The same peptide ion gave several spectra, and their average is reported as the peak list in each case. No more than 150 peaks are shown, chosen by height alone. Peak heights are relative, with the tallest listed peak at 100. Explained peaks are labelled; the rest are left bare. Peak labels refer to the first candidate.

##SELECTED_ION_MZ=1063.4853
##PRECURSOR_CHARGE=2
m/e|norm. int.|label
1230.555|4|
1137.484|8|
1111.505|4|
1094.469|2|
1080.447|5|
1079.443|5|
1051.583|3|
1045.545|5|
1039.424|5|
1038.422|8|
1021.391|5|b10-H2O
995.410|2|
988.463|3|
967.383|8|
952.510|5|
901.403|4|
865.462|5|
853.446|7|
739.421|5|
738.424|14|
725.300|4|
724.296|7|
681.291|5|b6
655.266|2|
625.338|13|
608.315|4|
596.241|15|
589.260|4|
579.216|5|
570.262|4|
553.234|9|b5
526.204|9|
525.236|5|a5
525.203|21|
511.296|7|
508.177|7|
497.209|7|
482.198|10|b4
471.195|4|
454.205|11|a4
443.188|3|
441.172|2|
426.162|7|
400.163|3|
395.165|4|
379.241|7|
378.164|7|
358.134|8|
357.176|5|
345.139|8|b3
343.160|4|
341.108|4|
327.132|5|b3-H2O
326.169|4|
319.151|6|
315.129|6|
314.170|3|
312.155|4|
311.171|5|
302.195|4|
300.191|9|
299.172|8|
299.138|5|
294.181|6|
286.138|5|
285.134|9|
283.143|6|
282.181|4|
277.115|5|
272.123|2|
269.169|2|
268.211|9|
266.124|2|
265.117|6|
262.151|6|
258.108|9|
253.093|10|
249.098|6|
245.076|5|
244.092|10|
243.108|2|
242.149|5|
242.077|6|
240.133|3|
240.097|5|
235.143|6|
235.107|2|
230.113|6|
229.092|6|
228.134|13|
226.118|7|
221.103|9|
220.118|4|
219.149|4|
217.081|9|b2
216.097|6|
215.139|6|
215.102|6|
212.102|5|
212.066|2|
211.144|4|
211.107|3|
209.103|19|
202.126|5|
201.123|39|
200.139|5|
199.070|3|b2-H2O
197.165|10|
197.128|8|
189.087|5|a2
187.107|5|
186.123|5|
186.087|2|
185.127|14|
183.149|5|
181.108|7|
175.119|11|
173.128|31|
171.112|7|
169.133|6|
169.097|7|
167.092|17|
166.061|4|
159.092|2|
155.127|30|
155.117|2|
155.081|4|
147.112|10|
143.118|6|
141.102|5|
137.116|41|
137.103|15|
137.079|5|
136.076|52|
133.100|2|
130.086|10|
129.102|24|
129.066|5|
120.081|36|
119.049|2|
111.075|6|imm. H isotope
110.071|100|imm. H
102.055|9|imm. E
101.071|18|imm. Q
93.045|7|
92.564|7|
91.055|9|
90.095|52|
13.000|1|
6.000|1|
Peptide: SEQHAQGAD[Carboxy]AVVDLNNELK[Carboxy]
Confidence in the match: 90%
Other possibilities: none found
Monoisotopic mass: 2124.9560 Da
Matched intensity: 16%
Bond coverage: 5 of 18

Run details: Source organism: Escherichia coli. Fragmentation used: HCD.